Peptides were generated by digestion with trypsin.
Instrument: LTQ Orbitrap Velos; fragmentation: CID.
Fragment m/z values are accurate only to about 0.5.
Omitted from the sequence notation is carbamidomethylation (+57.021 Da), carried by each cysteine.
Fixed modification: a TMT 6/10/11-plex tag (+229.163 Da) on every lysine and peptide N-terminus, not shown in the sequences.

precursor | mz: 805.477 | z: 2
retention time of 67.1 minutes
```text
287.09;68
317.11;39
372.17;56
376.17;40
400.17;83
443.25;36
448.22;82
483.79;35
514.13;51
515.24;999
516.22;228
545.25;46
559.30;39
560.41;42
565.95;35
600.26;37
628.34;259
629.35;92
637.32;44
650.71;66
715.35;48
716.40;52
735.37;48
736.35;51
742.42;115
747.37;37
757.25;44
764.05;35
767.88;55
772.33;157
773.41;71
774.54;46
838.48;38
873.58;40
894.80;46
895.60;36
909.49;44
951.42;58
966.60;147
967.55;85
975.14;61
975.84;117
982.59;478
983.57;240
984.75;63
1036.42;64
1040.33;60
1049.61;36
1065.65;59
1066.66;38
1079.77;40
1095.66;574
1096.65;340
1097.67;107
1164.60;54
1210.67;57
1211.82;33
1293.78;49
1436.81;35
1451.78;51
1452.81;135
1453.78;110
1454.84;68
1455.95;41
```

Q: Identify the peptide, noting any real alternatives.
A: GLDLPLGAVVEAAR
Confidence: very strong, 99%
Other possibilities: none

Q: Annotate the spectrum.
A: 287.09 (b1+); 317.11 (y3+); 372.17 (a2+); 400.17 (b2+); 443.25 (y9++); 515.24 (b3+); 516.22 (b3+ isotope); 545.25 (y5+); 600.26 (a4+); 628.34 (b4+); 629.35 (b4+ isotope); 715.35 (y7+); 772.33 (y8+); 773.41 (y8+ isotope); 838.48 (b6+); 966.60 (b8+); 967.55 (b8+ isotope); 982.59 (y10+); 983.57 (y10+ isotope); 1065.65 (b9+); 1066.66 (b9+ isotope); 1095.66 (y11+); 1096.65 (y11+ isotope); 1164.60 (b10+); 1210.67 (y12+); 1211.82 (y12+ isotope); 1293.78 (b11+)

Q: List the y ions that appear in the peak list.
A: y3, y5, y7, y8, y9, y10, y11 and y12.

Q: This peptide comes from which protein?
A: Uncharacterized protein (PCAL00307_LOCUS22446, A0A7S4A866), residues 88 to 101.

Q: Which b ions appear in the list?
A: b1, b2, b3, b4, b6, b8, b9, b10 and b11.